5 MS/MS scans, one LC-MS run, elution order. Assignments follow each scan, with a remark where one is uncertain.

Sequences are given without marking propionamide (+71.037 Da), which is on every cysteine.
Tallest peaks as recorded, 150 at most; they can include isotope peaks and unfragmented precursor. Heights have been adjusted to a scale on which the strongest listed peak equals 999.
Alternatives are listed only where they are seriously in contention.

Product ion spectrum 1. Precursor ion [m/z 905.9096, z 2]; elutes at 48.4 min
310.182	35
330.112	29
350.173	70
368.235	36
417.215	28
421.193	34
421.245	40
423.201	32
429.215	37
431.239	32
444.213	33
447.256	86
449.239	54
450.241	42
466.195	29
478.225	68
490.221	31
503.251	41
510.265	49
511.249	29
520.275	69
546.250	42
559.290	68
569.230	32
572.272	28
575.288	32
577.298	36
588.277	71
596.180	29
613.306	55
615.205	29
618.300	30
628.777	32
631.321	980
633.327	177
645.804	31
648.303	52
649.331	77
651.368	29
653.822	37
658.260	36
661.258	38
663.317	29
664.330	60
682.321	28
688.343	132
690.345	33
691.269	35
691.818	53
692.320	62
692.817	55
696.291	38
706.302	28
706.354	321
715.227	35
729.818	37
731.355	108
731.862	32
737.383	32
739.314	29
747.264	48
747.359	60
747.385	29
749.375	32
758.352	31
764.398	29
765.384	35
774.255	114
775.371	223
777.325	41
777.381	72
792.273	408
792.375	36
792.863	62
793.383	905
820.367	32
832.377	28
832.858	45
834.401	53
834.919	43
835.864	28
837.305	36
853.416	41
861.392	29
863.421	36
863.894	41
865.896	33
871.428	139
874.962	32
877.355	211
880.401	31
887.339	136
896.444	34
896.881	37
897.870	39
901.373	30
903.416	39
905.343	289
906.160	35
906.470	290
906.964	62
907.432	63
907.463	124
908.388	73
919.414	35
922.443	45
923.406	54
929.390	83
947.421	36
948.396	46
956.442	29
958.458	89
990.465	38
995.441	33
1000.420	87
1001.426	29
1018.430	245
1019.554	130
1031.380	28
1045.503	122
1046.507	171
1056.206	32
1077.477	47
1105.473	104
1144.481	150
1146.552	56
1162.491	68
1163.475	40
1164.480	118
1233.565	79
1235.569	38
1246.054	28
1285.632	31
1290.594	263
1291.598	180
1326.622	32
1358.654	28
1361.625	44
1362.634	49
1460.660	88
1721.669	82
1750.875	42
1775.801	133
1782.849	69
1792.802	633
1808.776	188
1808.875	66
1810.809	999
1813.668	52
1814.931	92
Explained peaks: none made
Call: unidentified

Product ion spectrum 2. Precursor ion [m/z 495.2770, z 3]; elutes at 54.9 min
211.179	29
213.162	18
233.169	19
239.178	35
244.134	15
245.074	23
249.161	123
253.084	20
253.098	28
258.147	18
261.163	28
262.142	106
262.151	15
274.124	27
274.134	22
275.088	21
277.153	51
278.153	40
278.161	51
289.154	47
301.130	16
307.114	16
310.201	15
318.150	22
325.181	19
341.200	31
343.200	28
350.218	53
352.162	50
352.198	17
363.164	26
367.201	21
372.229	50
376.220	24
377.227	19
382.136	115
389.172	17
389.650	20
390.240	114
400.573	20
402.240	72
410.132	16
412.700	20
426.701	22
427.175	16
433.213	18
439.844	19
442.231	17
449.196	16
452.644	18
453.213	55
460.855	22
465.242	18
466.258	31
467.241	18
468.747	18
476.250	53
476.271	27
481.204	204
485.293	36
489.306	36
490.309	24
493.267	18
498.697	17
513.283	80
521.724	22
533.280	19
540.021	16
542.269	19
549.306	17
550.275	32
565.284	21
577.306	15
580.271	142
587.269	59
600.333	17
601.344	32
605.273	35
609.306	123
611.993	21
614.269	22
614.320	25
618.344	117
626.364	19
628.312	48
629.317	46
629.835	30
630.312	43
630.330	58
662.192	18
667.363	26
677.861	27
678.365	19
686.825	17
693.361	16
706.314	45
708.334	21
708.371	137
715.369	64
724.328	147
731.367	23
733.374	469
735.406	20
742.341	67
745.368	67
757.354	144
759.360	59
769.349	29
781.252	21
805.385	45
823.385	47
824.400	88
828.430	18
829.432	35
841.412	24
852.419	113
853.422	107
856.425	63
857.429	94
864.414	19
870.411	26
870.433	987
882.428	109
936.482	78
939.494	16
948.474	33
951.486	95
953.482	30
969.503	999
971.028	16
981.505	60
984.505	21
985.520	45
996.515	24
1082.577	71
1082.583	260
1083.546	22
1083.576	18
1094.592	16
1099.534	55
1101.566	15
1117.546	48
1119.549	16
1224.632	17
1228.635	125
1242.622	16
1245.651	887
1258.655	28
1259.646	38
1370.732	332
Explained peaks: none made
Call: unknown

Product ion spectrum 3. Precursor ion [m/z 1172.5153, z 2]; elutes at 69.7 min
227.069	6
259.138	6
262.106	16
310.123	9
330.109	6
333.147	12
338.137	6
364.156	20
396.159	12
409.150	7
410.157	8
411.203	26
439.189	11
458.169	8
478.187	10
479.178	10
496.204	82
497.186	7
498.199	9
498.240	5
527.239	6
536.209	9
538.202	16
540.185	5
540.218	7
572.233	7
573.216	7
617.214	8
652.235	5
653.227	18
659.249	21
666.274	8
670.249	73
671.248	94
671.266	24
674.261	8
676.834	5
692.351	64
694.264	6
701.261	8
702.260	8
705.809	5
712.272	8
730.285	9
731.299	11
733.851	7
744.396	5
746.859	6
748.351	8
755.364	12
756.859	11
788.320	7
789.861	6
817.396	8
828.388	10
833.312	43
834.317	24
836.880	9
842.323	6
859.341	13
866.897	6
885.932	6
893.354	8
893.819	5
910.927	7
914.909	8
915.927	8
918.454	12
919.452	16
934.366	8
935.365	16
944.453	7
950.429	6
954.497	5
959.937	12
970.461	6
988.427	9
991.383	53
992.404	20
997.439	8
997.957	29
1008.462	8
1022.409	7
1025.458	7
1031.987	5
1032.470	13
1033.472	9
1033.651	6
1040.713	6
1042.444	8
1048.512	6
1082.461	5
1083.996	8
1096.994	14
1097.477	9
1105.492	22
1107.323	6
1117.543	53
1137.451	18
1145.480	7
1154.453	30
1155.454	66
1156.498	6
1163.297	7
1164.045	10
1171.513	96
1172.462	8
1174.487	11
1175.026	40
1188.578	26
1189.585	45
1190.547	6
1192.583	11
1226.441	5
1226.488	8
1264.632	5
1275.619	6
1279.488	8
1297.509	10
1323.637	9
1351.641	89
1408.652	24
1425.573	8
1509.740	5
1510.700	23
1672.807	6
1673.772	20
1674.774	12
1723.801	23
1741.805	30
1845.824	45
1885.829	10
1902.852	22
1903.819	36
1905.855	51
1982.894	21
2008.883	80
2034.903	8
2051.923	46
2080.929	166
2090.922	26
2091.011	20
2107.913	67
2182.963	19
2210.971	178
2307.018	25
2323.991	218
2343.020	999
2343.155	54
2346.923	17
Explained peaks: none made
Call: no peptide assigned

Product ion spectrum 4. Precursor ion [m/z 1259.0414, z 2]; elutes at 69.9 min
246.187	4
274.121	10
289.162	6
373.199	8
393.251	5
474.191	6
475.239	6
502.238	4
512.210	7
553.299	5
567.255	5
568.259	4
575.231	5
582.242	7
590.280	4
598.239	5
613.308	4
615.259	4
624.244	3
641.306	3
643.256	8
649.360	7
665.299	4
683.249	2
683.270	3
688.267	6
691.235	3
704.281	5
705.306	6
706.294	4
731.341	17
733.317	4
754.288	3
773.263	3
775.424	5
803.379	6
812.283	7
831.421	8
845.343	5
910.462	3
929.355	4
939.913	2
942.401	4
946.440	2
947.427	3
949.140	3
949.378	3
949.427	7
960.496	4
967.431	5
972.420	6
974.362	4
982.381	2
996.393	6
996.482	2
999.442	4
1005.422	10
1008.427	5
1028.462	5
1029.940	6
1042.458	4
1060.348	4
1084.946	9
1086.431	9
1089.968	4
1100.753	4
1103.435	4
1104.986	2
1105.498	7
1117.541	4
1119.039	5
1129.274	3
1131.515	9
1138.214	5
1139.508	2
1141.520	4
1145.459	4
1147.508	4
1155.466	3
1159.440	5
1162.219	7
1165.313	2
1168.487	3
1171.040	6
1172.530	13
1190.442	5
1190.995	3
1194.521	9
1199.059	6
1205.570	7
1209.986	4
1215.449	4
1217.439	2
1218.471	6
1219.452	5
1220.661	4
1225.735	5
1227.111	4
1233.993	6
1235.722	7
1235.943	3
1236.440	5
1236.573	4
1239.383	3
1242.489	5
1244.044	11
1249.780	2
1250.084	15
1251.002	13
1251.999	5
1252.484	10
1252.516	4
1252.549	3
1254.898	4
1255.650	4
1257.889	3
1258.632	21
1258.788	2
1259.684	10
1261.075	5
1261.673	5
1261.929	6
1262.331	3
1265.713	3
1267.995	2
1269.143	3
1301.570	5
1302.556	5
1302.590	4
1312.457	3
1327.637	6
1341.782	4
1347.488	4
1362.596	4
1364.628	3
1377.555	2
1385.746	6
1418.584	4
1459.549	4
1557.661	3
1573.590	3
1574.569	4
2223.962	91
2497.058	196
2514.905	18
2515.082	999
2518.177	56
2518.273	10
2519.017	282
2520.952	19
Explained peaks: none made
Call: no confident match

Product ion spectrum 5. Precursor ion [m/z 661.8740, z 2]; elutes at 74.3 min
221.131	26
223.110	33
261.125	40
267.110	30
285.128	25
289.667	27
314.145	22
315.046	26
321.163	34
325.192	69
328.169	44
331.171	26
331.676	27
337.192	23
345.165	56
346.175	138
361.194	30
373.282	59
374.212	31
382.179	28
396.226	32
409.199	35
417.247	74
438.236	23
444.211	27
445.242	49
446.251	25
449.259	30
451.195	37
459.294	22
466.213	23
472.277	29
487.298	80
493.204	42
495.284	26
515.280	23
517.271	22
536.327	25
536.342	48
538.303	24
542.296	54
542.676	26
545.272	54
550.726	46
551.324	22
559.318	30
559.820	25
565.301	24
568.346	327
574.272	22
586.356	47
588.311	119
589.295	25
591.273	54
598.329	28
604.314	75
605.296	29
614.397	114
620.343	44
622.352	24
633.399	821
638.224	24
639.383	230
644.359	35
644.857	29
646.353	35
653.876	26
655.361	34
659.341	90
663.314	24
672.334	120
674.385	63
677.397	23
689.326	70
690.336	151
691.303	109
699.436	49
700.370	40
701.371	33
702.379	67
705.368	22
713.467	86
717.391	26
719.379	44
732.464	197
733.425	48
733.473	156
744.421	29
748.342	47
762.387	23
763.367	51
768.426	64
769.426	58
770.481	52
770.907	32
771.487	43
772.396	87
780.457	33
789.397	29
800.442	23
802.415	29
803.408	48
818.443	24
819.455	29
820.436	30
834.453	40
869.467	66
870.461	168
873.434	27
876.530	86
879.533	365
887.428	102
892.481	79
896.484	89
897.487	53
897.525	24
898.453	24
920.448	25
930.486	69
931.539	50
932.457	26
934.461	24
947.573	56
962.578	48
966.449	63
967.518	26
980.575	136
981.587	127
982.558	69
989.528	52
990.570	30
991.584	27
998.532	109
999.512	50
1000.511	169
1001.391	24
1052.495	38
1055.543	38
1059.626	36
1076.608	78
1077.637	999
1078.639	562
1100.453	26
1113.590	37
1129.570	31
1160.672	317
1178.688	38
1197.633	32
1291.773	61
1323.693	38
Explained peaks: none made
Call: no reliable match

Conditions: Taxon: Homo sapiens. Conditions of this sample: material: cerebral cortex; clinical group: Alzheimer disease; extract: sarkosyl-insoluble fraction. Digested with trypsin. Instrument used: timsTOF Pro.